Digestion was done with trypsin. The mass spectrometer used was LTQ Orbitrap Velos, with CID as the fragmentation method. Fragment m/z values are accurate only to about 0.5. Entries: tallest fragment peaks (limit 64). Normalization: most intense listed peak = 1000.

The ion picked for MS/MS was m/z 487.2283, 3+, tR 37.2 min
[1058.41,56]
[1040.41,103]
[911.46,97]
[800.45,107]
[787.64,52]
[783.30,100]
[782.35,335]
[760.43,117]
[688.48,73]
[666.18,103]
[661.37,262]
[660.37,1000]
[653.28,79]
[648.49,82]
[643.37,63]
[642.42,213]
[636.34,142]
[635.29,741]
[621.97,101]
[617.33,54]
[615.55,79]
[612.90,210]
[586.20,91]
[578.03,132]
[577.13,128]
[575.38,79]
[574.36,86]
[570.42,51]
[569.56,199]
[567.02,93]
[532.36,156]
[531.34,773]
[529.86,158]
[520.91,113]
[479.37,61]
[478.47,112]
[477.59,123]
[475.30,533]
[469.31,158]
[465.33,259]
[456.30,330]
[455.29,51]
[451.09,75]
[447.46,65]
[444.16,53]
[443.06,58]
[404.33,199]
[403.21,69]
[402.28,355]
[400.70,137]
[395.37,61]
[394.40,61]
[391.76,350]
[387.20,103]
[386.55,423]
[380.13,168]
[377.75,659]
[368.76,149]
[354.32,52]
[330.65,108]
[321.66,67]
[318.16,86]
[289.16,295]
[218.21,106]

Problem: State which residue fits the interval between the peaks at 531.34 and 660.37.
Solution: The gap comes to 129.03. The residue that fits is glutamate (E), residue mass 129.04.

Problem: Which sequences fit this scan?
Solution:
#1 EAHEEGFEEIAAK: 0.99

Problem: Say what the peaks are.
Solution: y2 at 218.21 | y3 at 289.16 | b6-18^2+ at 318.16 | y6-18^2+ at 321.66 | y6^2+ at 330.65 | b7-18^2+ at 391.76 | b7^2+ at 400.70 | y4 at 402.28 | y4 13C at 403.21 | y7^2+ at 404.33 | b8-18^2+ at 456.30 | b8^2+ at 465.33 | b9-18^2+ at 520.91 | b9^2+ at 529.86 | y5 at 531.34 | y5 13C at 532.36 | b10^2+ at 586.20 | b11-18^2+ at 612.90 | b11^2+ at 621.97 | b6-18 at 635.29 | b6-18 13C at 636.34 | b12-18^2+ at 648.49 | b6 at 653.28 | y6 at 660.37 | y6 13C at 661.37 | y12^2+ at 666.18 | b7-18 at 782.35 | b7-18 13C at 783.30 | b7 at 800.45 | b9-18 at 1040.41 | b9 at 1058.41

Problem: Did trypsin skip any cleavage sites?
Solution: No missed cleavages.

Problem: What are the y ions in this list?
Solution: y2, y3, y4, y5, y6, y7 and y12.

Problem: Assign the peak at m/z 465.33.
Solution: m/z 465.33 is identified as b8^2+, representing the first 8 residues (EAHEEGFE), charge 2+.